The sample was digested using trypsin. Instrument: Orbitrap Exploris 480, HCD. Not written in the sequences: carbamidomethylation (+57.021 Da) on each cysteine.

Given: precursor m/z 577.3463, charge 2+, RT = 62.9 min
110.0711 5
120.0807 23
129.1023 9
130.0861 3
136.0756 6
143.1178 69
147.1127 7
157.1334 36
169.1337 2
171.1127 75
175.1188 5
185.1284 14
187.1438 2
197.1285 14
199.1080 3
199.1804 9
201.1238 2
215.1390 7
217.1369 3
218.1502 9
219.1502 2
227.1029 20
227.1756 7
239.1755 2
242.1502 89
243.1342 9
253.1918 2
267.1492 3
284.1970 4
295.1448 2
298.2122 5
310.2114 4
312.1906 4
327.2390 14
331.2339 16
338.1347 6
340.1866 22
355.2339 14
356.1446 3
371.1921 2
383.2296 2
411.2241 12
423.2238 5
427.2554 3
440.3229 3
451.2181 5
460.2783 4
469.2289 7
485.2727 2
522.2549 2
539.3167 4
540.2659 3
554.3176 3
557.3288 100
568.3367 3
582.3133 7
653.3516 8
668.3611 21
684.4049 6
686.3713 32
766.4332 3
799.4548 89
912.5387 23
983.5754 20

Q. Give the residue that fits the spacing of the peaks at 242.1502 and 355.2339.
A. The step is 113.0837; leucine or isoleucine (L/I) has residue mass 113.0841 and matches it.

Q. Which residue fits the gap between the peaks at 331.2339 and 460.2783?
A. The observed gap, 129.0444, agrees with the residue mass of glutamate (E), 129.0426.

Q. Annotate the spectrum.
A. y1 +K (147.1127), y2 +A (218.1502), y3 +I (331.2339), y4 +E (460.2783), y5 +P (557.3288), y6 +E (686.3713), y7 +L (799.4548), y8 +I (912.5387), y9 +A (983.5754), b2 +GL (171.1127), b3 +A (242.1502), b4 +I (355.2339), y1-H2O (129.1023), y1-NH3 (130.0861), y2-NH3 (201.1238), y5-H2O (539.3167), y6-H2O (668.3611), a2 (143.1178), a4 (327.2390), precursor-H2O++ (568.3367), internal LA-CO (157.1334), internal LA (185.1284), internal EP-CO (199.1080), internal IL-CO (199.1804), internal LE-CO (215.1390), internal EP (227.1029), internal IL (227.1756), internal LE (243.1342), internal LAI (298.2122), internal EPE-H2O (338.1347), internal LEP (340.1866), internal EPE (356.1446), internal PEIA (411.2241), internal AILE (427.2554), internal LEPE (469.2289)

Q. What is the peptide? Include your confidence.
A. GLAILEPEIAK (prob. 99%)

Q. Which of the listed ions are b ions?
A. b2, b3 and b4.

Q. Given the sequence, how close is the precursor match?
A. The calculated m/z is 577.3450, so the error is +2.3 ppm.

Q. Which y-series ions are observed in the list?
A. y1, y2, y3, y4, y5, y6, y7, y8 and y9.

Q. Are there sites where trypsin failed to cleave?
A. No missed sites.